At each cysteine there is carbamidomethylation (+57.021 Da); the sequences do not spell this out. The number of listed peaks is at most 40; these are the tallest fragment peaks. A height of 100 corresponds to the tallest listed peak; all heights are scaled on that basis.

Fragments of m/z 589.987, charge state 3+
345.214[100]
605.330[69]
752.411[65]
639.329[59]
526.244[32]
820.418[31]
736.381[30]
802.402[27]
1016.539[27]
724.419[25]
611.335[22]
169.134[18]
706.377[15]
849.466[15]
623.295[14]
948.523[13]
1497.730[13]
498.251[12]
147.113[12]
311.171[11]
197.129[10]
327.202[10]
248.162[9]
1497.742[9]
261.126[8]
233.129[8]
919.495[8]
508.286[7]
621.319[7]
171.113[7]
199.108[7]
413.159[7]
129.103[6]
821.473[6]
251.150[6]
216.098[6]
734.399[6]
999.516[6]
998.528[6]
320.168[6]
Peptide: IGSMHLLPVNTPYPTK
Match probability: 99%
PTMs: none
Calculated mass: 1766.9389 Da
Intensity explained: 89%
Bond coverage: 11 of 15
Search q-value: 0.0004
Order not shown by the fragments: I1-G2, S3-H5, P12-Y13
Fragment ions:
345.214[100] <y3>
605.330[69] <y5>
752.411[65] <b7>
639.329[59] <b6>
526.244[32] <b5>
820.418[31] <y7>
736.381[30] <?>
802.402[27] <y7-18>
1016.539[27] <y9>
724.419[25] <a7>
611.335[22] <a6>
169.134[18] <int PV-28>
706.377[15] <y6>
849.466[15] <b8>
623.295[14] <?>
948.523[13] <?>
1497.730[13] <?>
498.251[12] <a5>
147.113[12] <y1>
311.171[11] <int PVN>
197.129[10] <int PV>
327.202[10] <y3-18>
248.162[9] <y2>
1497.742[9] <?>
261.126[8] <int PY>
233.129[8] <int PY-28>
919.495[8] <y8>
508.286[7] <?>
621.319[7] <b6-18>
171.113[7] <b2>
199.108[7] <int TP>
413.159[7] <int GSMH>
129.103[6] <y1-18>
821.473[6] <a8>
251.150[6] <int HL>
216.098[6] <int NT>
734.399[6] <b7-18>
999.516[6] <y9-17>
998.528[6] <y9-18>
320.168[6] <b6^2+>

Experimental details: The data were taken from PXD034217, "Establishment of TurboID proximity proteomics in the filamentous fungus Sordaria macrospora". The biological material was derived from Sordaria macrospora. Protease for the digest: trypsin. Instrument: Q Exactive HF. Multiply charged fragments may be listed at their singly charged m/z, since the data were charge-deconvoluted.